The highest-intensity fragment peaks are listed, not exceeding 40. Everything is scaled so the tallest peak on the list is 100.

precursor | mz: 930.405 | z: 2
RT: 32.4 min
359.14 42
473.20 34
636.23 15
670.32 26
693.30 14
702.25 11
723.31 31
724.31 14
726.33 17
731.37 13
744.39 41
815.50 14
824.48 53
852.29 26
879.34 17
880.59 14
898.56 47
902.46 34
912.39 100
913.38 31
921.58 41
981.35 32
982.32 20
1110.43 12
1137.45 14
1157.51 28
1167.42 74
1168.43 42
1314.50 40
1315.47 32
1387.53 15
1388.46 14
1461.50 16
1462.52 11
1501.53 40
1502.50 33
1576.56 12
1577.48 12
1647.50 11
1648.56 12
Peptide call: VLADM(+15.99)FGEEESYNPDK (0.99)
Modifications: oxidation on M5 | Theoretical neutral mass: 1858.7931 Da | Intensity explained: 68% | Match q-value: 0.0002 | Precursor neutral mass: 1858.795 Da | Residues the ladder does not order: V1-L2, P14-K16
Peak identities:
359.14  y3
473.20  y4
636.23  y5
723.31  y6
852.29  y7
981.35  y8
1110.43  y9
1167.42  y10
1314.50  y11
1461.50  y12
731.37  y12++
1576.56  y13
1647.50  y14
824.48  y14++
693.30  b6
879.34  b8
1137.45  b10
1387.53  b12
1501.53  b13
815.50  y14-H2O++
921.58  precursor-H2O++
724.31  y6 13C
982.32  y8 13C
1168.43  y10 13C
1315.47  y11 13C
1388.46  b12 13C
1462.52  y12 13C
1502.50  b13 13C
1577.48  y13 13C
1648.56  y14 13C

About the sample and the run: Sample conditions: run type: standard; material: synthetic tryptic peptide pool. MS instrument: Orbitrap Fusion ETD | fragmentation: CID. Expect fragment mass errors of up to 0.5 m/z. These are synthetic peptides, not a digest.